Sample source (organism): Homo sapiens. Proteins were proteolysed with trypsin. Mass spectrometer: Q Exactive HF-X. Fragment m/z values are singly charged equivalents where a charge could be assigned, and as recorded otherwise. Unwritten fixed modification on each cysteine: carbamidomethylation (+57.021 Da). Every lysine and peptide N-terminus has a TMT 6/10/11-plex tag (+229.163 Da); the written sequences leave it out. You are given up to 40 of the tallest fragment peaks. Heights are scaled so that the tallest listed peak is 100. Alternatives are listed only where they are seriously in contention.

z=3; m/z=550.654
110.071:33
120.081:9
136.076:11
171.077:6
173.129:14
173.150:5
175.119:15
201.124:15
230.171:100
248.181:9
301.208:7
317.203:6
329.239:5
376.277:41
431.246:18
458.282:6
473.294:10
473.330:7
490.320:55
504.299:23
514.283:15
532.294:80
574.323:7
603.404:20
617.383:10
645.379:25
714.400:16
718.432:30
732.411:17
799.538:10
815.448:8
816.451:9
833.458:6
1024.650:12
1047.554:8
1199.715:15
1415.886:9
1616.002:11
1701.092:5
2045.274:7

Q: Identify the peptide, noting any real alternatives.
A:
- SNTISTVDLNK (99%)

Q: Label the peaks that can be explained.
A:
376.277,y1
490.320,y2
603.404,y3
718.432,y4
317.203,b1
431.246,b2
532.294,b3
645.379,b4
732.411,b5
833.458,b6
1047.554,b8
473.294,y2-NH3
514.283,b3-H2O
714.400,b5-H2O
815.448,b6-H2O
504.299,a3
617.383,a4
173.129,internal IS-CO
201.124,internal IS
230.171,tag ion

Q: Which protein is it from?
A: GRB2-associated-binding protein 1 (GAB1, Q13480), residues 385 to 395.

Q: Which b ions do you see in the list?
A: b1, b2, b3, b4, b5, b6 and b8.

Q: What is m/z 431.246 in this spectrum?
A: m/z 431.246 is labelled b2, which refers to the first 2 residues (SN), charge 1+.

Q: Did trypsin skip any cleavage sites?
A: None were missed.